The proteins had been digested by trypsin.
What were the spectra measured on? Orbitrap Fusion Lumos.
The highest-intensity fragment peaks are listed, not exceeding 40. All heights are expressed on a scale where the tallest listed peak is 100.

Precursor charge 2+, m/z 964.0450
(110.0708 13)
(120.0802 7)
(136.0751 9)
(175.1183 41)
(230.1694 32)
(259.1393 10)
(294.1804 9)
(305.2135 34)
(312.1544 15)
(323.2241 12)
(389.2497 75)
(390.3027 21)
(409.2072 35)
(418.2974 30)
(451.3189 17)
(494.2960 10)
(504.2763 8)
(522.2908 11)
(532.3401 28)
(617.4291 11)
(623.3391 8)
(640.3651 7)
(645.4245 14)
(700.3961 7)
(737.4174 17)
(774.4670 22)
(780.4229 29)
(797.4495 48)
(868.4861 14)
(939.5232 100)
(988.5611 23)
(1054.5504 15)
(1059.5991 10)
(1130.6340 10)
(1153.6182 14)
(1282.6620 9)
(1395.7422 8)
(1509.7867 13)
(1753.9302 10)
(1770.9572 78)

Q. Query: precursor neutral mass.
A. 1926.075 Da = 2 × (m/z − 1.00728).

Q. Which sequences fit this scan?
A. (tmtpro)-LNIEVDAAPPVDLTR
Reliability: confident

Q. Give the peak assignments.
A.
| m/z | ion |
|---|---|
| 175.1183 | y(1) |
| 259.1393 | y(2)-17 |
| 294.1804 | int. PPV |
| 305.2135 | tag ion |
| 312.1544 | int. PVD |
| 389.2497 | y(3) |
| 390.3027 | a(1) |
| 409.2072 | int. PPVD |
| 418.2974 | b(1) |
| 504.2763 | y(4) |
| 522.2908 | int. PPVDL |
| 532.3401 | b(2) |
| 617.4291 | a(3) |
| 623.3391 | int. PPVDLT |
| 645.4245 | b(3) |
| 700.3961 | y(6) |
| 774.4670 | b(4) |
| 780.4229 | y(7)-17 |
| 797.4495 | y(7) |
| 868.4861 | y(8) |
| 939.5232 | y(9) |
| 988.5611 | b(6) |
| 1054.5504 | y(10) |
| 1059.5991 | b(7) |
| 1130.6340 | b(8) |
| 1153.6182 | y(11) |
| 1282.6620 | y(12) |
| 1395.7422 | y(13) |
| 1509.7867 | y(14) |

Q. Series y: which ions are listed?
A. y1, y3, y4, y6, y7, y8, y9, y10, y11, y12, y13 and y14.

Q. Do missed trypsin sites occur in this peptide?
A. Zero.